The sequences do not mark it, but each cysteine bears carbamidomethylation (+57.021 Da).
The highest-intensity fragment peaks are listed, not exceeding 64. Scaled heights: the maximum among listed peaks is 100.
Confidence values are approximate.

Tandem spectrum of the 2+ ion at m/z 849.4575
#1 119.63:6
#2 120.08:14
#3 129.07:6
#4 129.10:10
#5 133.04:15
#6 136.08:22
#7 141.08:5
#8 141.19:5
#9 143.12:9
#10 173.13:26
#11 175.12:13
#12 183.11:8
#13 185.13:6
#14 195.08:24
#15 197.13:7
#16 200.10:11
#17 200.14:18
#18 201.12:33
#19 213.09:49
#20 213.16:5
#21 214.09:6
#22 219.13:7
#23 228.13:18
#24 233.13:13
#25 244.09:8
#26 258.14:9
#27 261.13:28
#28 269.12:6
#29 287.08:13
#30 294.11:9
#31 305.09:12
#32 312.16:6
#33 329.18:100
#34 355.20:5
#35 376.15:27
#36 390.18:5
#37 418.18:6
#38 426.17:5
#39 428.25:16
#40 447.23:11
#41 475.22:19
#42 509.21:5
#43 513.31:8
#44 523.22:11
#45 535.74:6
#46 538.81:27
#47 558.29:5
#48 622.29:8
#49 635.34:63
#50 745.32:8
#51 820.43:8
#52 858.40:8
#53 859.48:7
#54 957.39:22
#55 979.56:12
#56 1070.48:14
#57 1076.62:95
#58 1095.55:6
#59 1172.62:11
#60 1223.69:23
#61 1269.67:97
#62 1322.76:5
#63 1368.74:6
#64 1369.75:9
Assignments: 120.08 is F immonium; 175.12 is y1; 197.13 is b2-CH4SO; 233.13 is a2; 261.13 is b2; 312.16 is b3-CH4SO; 376.15 is b3; 447.23 is a4; 475.22 is b4; 513.31 is y4; 538.81 is y9 2+; 558.29 is b5-CH4SO; 622.29 is b5; 979.56 is y8; 1076.62 is y9; 1223.69 is y10; 1322.76 is y11
Best candidate: M(+15.99)LDVFPPIQQPQIR
Confidence in the match: 0.99
Other candidates: none
Precursor error: +2.0 ppm | Backbone bonds with an ion: 7 of 13 | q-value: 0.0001

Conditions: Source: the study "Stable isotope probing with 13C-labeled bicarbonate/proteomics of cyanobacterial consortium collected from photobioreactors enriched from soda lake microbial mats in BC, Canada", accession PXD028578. Conditions of this sample: organism: cyanobacterial consortium (Candidatus Phormidium alkaliphilum with heterotrophic bacteria); material: cell pellet; treatment: 13C-bicarbonate (2% 13C); setting: stirred photobioreactor, 16:8 h light:dark. The proteins underwent trypsin digestion. Setup: Q Exactive, HCD.